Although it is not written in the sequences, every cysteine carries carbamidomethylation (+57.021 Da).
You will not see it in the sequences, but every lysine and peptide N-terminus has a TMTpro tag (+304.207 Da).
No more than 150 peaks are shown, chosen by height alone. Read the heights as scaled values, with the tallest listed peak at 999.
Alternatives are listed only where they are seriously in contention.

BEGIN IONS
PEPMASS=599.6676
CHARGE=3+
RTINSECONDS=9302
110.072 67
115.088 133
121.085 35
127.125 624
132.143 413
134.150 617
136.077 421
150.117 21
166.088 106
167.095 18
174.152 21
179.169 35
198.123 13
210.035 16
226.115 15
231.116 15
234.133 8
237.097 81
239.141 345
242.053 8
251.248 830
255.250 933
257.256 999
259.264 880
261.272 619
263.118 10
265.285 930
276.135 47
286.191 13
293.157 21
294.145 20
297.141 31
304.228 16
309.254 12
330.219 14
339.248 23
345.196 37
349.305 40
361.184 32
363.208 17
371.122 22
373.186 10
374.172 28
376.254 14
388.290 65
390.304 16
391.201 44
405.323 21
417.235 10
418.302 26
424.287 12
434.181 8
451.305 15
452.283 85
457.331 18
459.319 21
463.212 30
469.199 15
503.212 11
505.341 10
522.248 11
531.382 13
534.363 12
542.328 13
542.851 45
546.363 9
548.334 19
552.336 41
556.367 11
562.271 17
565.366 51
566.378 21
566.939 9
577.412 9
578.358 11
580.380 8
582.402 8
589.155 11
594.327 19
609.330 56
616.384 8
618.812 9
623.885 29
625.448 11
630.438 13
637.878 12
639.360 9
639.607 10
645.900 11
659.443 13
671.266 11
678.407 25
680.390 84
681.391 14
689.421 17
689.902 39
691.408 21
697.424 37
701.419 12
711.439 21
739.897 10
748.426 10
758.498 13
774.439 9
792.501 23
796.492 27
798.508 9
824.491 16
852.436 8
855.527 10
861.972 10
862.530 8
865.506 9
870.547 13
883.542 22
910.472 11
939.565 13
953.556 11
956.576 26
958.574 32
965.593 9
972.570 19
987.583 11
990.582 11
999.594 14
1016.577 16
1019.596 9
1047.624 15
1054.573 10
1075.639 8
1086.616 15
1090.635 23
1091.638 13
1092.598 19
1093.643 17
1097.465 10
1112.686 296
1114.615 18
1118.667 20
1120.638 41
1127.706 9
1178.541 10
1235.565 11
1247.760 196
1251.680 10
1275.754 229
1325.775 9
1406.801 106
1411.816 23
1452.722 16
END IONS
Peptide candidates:
  FLDKYMPQF - 0.95
Mods: only the fixed ones
Calculated monoisotopic mass: 1795.9828 Da
Precursor error: -1.0 ppm
Explained intensity: 30%
Bond coverage: 8 of 8
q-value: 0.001
Precursor neutral mass: 1795.981 Da
Residues the ladder does not order: none
Assigned peaks:
127.125,tag reporter
132.143,tag reporter
134.150,tag reporter
136.077,imm Y
166.088,y1
276.135,y2-H2O
294.145,y2
373.186,y3-H2O
374.172,y3-NH3
391.201,y3
424.287,a1
452.283,b1
522.248,y4
548.334,b4-NH3^2+
565.366,b2
680.390,b3
681.391,b3 iso1
1112.686,b4
1247.760,a5
1275.754,b5
1406.801,b6

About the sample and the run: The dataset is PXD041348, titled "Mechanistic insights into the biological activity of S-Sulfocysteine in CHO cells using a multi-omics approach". Taxon: Cricetulus griseus. Sample details: run type: fraction series; strain: CHO-K1 GS; material: cells; extract: tryptic peptides, high pH reversed-phase fraction; fraction: fraction 4. Protease: trypsin. Recorded on timsTOF Pro.